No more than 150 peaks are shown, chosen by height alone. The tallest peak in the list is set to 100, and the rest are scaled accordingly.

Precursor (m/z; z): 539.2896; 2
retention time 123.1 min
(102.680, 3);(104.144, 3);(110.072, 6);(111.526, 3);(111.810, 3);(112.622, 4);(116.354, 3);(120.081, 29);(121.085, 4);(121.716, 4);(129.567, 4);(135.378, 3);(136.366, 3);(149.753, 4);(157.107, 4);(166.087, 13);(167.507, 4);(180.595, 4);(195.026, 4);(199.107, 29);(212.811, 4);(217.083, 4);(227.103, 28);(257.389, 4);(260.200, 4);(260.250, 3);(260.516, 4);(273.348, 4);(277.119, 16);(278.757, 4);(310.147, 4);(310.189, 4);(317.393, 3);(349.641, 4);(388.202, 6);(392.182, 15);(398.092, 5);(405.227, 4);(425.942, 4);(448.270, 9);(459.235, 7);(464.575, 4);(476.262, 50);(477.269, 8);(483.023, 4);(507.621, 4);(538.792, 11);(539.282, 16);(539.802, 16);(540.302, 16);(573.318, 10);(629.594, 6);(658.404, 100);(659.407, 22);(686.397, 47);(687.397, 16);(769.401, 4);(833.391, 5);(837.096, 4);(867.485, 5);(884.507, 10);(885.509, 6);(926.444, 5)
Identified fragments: 120.081 (imm F), 121.085 (imm F iso1), 166.087 (y1), 277.119 (y2-18), 388.202 (b3-17), 392.182 (y3), 405.227 (b3), 448.270 (a4), 459.235 (b4-17), 476.262 (b4), 477.269 (b4 iso1), 573.318 (b5), 658.404 (a6), 659.407 (a6 iso1), 686.397 (b6), 687.397 (b6 iso1)
Matches:
  RTFAPLPEF (prob. 0.99)
Modifications: none
Molecular formula: C52H76N12O13
Precursor mass error: -0.8 ppm
Matched intensity: 55%
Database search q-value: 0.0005
Protein match: E3 ubiquitin-protein ligase TRIM33 (TRIM33, Q9UPN9)
Organism: Homo sapiens
Precursor neutral mass: 1076.565 Da
Residues whose order the peaks leave open: R1-F3, P7-E8

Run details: Sample organism: Homo sapiens. The sample: material: peripheral blood mononuclear cells; clinical group: acute myeloid leukemia; extract: HLA-bound peptides (immunoprecipitation). There was no protease digestion in this experiment. The experiment used HCD for fragmentation.